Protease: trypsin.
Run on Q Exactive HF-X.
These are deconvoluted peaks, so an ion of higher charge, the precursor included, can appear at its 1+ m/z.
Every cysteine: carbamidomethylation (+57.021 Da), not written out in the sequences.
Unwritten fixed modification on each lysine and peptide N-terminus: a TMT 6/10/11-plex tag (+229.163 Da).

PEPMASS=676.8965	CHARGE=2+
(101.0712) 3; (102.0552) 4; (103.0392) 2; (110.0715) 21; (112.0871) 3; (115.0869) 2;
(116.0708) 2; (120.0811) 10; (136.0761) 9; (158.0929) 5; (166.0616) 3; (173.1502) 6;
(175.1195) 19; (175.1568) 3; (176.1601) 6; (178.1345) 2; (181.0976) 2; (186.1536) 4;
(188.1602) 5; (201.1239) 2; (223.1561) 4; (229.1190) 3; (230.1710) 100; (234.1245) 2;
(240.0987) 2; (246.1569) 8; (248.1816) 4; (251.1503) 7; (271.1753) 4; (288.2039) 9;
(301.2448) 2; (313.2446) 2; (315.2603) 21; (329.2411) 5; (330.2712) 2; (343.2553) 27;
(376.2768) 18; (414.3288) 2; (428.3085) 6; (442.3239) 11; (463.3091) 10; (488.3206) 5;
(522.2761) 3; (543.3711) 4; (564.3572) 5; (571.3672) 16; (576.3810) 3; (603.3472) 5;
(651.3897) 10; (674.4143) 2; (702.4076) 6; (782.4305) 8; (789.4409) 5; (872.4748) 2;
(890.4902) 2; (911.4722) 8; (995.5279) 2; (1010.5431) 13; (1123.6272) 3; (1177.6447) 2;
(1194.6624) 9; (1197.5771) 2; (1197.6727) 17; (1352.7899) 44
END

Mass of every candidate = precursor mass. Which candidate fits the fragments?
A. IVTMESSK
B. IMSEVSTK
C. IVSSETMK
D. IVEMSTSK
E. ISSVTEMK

Option D. Matched b and y ions: 9 for A, 5 for B, 5 for C, 13 for D and 3 for E.

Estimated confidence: 99%
Identified fragments: 102.06 [immonium E], 230.17 [tag ion], 315.26 [a(1)], 343.26 [b(1)], 376.28 [y(1)], 414.33 [a(2)], 442.32 [b(2)], 463.31 [y(2)], 543.37 [a(3)], 564.36 [y(3)], 571.37 [b(3)], 651.39 [y(4)], 674.41 [a(4)], 702.41 [b(4)], 782.43 [y(5)], 789.44 [b(5)], 872.47 [b(6)-H2O], 890.49 [b(6)], 911.47 [y(6)], 1010.54 [y(7)], 1352.79 [parent]